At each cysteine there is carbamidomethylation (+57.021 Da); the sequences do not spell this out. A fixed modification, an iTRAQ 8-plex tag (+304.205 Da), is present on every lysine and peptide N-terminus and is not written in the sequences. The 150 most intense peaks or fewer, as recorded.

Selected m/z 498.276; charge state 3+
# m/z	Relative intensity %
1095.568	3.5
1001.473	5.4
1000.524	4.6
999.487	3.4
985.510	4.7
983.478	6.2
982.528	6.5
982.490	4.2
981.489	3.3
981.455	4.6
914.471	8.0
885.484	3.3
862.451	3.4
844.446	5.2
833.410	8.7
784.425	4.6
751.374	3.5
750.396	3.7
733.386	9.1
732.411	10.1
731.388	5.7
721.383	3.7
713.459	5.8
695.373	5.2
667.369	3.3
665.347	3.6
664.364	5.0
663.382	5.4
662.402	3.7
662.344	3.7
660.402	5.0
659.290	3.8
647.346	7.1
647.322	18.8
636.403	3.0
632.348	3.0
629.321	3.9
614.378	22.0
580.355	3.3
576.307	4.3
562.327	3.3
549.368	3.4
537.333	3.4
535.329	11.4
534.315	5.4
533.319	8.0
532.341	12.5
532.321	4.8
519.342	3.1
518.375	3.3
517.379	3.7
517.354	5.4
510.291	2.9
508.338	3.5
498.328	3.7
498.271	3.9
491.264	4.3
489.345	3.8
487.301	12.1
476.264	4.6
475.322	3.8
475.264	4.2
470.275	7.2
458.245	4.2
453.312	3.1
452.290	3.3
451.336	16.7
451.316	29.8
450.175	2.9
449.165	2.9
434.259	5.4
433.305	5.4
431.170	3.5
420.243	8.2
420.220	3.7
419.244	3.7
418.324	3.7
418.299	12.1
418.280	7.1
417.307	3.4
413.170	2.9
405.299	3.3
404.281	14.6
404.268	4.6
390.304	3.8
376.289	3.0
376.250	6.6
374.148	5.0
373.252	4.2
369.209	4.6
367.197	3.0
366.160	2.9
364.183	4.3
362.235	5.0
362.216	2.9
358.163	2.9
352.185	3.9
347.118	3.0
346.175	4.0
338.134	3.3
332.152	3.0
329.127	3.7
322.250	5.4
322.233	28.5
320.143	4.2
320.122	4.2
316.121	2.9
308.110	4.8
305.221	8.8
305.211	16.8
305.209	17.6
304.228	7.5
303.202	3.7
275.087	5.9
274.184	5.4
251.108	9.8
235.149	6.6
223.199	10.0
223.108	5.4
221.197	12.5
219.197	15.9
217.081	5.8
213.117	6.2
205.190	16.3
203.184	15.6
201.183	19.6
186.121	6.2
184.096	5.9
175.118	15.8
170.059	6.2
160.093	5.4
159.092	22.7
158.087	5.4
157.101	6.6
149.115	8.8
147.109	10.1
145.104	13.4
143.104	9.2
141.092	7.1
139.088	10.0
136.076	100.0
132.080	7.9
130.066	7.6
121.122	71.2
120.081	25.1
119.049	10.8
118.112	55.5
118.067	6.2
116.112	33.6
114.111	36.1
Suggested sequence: LNQWCNVVR (confidence 90%)
Modifications: only the fixed ones | Elemental formula: C58[13C]7H105N20[15N]O17S | Intensity explained: 27% | Cleavages seen: 8 of 8 | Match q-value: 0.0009 | Measured neutral mass: 1491.806 Da | Residues the ladder does not order: none
Interpreted peaks: {"114.111": "reporter", "116.112": "reporter", "118.112": "reporter", "121.122": "reporter", "159.092": "imm W", "160.093": "imm W isotope", "175.118": "y(1)", "274.184": "y(2)", "305.211": "intact tag", "373.252": "y(3)", "390.304": "a(1)", "418.299": "b(1)", "470.275": "y(4)-NH3", "487.301": "y(4)", "498.271": "prec^3+", "532.341": "b(2)", "647.322": "y(5)", "660.402": "b(3)", "833.410": "y(6)"}

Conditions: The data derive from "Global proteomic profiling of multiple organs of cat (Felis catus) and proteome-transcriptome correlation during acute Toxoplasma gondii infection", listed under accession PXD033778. Species: Felis catus. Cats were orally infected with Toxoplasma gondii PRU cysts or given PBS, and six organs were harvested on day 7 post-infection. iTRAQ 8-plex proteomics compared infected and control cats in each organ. Conditions of this sample: time: 7 days post-infection. Digest: trypsin. Source instrument: TripleTOF 5600.